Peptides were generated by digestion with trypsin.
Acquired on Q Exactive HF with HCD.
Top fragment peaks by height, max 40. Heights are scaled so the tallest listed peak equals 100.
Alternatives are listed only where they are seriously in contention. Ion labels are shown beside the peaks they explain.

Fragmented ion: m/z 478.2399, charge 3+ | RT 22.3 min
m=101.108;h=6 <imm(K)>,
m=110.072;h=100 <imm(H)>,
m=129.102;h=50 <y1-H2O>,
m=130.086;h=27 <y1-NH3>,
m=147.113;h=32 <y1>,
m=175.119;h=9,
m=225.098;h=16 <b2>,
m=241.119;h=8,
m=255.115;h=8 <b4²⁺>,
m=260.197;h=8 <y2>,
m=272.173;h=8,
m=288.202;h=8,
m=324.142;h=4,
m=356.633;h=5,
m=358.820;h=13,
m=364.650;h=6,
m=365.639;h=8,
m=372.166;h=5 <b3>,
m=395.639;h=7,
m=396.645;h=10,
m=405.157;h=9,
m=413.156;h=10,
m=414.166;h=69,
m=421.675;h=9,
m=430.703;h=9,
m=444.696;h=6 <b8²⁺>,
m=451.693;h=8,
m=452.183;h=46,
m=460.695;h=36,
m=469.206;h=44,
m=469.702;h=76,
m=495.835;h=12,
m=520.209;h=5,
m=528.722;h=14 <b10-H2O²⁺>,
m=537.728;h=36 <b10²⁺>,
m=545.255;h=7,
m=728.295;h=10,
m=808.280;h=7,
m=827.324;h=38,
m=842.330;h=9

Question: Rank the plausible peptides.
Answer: HSFHAGNHADVLK (confident)

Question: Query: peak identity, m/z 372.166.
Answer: m/z 372.166 is labelled b3, which refers to the first 3 residues (HSF), charge 1+.

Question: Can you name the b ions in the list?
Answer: b2, b3, b4, b8 and b10.